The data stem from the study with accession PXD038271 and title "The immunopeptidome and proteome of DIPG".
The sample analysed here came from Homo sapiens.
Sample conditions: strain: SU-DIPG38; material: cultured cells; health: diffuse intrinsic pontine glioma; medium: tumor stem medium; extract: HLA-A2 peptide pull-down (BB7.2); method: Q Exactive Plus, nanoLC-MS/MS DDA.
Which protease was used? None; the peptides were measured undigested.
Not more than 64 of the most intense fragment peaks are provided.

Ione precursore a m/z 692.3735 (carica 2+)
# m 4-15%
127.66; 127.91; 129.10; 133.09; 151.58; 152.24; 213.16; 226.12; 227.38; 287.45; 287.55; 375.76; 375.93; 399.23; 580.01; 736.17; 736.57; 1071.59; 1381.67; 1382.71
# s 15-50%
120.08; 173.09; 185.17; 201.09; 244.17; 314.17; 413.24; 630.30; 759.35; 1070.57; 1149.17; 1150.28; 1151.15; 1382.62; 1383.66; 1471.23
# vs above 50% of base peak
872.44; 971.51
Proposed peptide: AELVVIEDAAEPK (confident)
PTMs: none
Formula: C61H102N14O22
Monoisotopic mass: 1382.7293 Da
Mass error: +2.3 ppm
Bond coverage: 7 of 12
Source protein: Paralemmin-1 (PALM, O75781)
Protein positions: 326-338
Order taken from the database: A1-E2, D8-E11, P12-K13
Fragment assignments: 244.17 (y2), 630.30 (y6), 759.35 (y7), 872.44 (y8), 971.51 (y9), 1070.57 (y10), 201.09 (b2), 314.17 (b3), 413.24 (b4), 129.10 (y1-H2O), 173.09 (a2), 185.17 (int. LV-CO), 213.16 (int. LV)